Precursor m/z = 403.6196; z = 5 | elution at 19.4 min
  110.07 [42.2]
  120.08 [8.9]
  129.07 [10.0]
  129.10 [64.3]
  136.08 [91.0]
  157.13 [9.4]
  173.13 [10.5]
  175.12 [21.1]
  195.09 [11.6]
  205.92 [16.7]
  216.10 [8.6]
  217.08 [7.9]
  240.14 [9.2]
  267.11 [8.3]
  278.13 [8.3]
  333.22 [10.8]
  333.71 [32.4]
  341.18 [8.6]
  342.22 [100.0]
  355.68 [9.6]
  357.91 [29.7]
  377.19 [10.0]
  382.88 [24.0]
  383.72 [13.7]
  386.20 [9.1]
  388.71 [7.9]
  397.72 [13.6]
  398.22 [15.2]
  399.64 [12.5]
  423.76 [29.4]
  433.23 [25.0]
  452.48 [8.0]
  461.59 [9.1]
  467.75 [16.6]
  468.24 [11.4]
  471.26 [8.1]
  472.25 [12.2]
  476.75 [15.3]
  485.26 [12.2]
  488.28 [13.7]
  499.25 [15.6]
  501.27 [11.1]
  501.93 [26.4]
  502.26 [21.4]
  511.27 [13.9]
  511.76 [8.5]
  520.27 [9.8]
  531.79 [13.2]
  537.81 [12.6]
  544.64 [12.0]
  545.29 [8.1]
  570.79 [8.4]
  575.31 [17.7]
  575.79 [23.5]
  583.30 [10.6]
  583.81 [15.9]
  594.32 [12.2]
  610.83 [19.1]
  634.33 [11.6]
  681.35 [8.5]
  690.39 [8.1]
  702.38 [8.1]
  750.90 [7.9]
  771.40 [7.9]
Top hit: SNVRHSLASSEYPVRRR, 99%
Monoisotopic mass: 2013.0617 Da
Precursor mass error: -0.0 ppm
Intensity explained: 52%
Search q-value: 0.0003
Protein: Galactokinase (GALK1, P51570)
Taxon: Homo sapiens
Ion assignments:
mz,ion
175.12,y1 +R
342.22,y5++
423.76,y6++ +Y
488.28,y7++ +E
531.79,y8++ +S
575.31,y9++ +S
610.83,y10++ +A
594.32,b5
681.35,b6 +S
341.18,b6++
397.72,b7++ +L
433.23,b8++ +A
476.75,b9++ +S
520.27,b10++ +S
333.71,y5-NH3++
702.38,y12-NH3++
388.71,b7-H2O++
467.75,b9-H2O++
468.24,b9-NH3++
511.27,b10-H2O++
511.76,b10-NH3++
575.79,b11-H2O++
217.08,internal-SE
110.07,immonium H
136.08,immonium Y

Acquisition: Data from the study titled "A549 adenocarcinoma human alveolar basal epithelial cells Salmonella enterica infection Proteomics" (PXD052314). The study's record names Escherichia coli and Homo sapiens. Recorded for this sample: strain: A549; material: cells. The samples were not digested with a protease. Instrument used: Orbitrap Exploris 480. Fragmentation used: HCD.